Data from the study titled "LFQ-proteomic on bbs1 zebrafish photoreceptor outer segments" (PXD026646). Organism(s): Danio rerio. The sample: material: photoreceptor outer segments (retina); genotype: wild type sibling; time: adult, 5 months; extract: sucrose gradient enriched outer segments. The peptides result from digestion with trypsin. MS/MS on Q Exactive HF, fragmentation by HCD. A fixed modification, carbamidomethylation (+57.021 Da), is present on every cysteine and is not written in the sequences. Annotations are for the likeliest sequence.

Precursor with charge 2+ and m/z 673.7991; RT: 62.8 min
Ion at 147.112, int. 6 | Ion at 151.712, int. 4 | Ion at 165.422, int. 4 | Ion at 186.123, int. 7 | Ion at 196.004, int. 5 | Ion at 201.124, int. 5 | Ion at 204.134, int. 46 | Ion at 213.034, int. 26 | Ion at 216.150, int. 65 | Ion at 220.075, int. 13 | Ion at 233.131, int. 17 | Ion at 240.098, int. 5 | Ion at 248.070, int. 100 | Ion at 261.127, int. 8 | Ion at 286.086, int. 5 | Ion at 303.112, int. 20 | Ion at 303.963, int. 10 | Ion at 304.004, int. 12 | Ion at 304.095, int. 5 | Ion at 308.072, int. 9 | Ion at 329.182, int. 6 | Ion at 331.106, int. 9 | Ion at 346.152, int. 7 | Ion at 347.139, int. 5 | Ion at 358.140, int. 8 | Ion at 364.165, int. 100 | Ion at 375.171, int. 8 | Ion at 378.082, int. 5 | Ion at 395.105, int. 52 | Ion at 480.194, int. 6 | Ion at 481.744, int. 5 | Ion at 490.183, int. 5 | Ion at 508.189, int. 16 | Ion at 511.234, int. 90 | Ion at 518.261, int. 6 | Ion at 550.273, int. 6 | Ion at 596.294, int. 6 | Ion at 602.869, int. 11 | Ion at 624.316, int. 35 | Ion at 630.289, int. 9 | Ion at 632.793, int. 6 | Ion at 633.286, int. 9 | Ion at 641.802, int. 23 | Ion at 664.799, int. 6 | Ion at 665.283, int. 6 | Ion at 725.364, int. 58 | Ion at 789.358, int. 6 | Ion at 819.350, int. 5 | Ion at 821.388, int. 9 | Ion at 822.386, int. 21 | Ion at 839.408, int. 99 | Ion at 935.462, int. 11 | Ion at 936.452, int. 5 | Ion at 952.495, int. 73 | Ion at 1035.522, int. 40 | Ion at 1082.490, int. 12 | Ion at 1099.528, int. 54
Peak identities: b(2) at 248.070, y(3) at 364.165, y(7) at 839.408, y(4) at 511.234, y(8) at 952.495, y(6) at 725.364, y(9) at 1099.528, b(3) at 395.105, y(2) at 204.134, y(9)-CH4SO at 1035.522, y(5) at 624.316, parent-CH4SO^2+ at 641.802, y(7)-NH3 at 822.386, int(M(ox)L-CO) at 233.131, b(4) at 508.189, a(2) at 220.075, y(9)-NH3 at 1082.490, y(8)-NH3 at 935.462, int(CM(ox)) at 308.072, b(3)-CH4SO at 331.106, int(M(ox)L) at 261.127, int(M(ox)LN) at 375.171, y(3)-H2O at 346.152, y(2)-H2O at 186.123, a(4) at 480.194, parent-NH3^2+ at 665.283, parent-H2O^2+ at 664.799, y(9)^2+ at 550.273, int(LNT) at 329.182, y(1) at 147.112, y(3)-NH3 at 347.139, b(4)-H2O at 490.183
Interpretation: SCM(ox)LNTLFCGK, probability 99%
Elemental formula: C55H91N15O18S3
Calculated mass: 1345.5829 Da
Error: +0.6 ppm
Backbone bonds with an ion: 9 of 10
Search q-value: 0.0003
Neutral mass: 1345.584 Da
Order taken from the database: S1-C2